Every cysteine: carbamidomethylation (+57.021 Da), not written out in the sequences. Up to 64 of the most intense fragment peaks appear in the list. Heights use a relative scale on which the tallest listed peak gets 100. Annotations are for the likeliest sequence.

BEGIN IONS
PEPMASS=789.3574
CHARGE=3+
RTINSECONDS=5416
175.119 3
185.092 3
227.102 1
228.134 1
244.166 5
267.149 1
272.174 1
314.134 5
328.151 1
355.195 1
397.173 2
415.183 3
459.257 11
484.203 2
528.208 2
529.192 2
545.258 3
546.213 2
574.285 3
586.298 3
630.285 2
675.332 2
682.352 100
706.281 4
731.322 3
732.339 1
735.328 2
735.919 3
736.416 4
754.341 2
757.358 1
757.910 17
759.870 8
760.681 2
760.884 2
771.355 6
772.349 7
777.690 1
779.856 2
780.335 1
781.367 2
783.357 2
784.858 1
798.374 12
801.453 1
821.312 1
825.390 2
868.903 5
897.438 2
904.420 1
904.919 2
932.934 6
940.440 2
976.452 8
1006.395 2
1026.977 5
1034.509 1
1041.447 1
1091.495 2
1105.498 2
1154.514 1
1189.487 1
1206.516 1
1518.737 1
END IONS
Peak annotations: y1 175.119 | y2 272.174 | y5 586.298 | y7 798.374 | y8 897.438 | y9 1034.509 | y14 1518.737 | y14++ 759.870 | y15++ 825.390 | y16++ 868.903 | y17++ 904.420 | y18++ 932.934 | y19++ 976.452 | y20++ 1026.977 | y21++ 1091.495 | b2 185.092 | b3 314.134 | b4 415.183 | b15++ 735.328 | b16++ 784.858 | b4-H2O 397.173 | b5-H2O 484.203 | precursor-H2O+++ 783.357 | internal-PET 328.151 | y17++ iso1 904.919
Putative IDs:
#1 SPETSGASMPQSTAHVPDGEQPR: 0.90
Precursor error: -4.3 ppm; Cleavages seen: 14 of 22; Neutral mass: 2365.050 Da

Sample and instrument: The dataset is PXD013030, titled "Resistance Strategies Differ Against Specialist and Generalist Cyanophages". Protein cleavage by trypsin. Mass spectrometer: Q Exactive. Fragmentation method: HCD.